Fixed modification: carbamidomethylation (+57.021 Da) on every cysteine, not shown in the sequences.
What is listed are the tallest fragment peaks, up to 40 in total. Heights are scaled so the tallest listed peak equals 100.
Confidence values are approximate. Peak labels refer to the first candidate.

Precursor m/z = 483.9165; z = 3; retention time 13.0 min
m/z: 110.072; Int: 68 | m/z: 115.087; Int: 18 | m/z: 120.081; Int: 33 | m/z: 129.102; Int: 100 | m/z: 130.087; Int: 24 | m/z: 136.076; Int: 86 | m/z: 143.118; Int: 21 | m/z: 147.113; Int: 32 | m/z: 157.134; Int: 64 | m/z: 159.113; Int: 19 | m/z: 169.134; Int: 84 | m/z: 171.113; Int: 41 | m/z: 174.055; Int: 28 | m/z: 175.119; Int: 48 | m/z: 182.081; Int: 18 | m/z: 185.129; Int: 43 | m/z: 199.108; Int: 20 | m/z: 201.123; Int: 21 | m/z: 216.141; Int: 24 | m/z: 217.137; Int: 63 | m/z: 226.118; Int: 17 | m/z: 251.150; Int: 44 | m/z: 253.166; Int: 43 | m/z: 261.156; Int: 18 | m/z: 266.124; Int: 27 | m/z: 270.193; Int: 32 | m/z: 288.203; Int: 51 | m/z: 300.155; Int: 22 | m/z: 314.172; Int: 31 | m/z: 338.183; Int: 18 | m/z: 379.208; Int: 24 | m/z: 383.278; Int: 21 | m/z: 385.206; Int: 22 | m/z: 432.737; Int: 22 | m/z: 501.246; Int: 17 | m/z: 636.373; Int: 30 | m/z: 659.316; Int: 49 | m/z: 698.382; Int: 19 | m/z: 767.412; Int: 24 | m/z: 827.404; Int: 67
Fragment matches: 175.119 -> y1 +R, 338.183 -> y2 +Y, 501.246 -> y3 +Y, 659.316 -> y5 +SA, 827.404 -> y7 +PA, 217.137 -> a2, 379.208 -> LHQ internal, 110.072 -> immonium H, 136.076 -> immonium Y
Peptide call: IMLHQPASAYYR (90%)
PTMs: none
Molecular formula: C66H100N18O17S
Error: +2.9 ppm
Intensity explained: 30%
Bond coverage: 5 of 11
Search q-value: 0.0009
Neutral mass: 1448.728 Da
Residues the ladder does not order: I1-Q5, P6-A7, S8-A9

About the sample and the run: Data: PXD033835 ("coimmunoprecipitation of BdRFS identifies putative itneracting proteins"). The sample is from Brachypodium distachyon. Sample details: material: leaf; health: healthy; extract: co-immunoprecipitation eluate, in-gel trypsin digest. The digesting enzyme was trypsin. Recorded with HCD fragmentation (instrument: Q Exactive HF).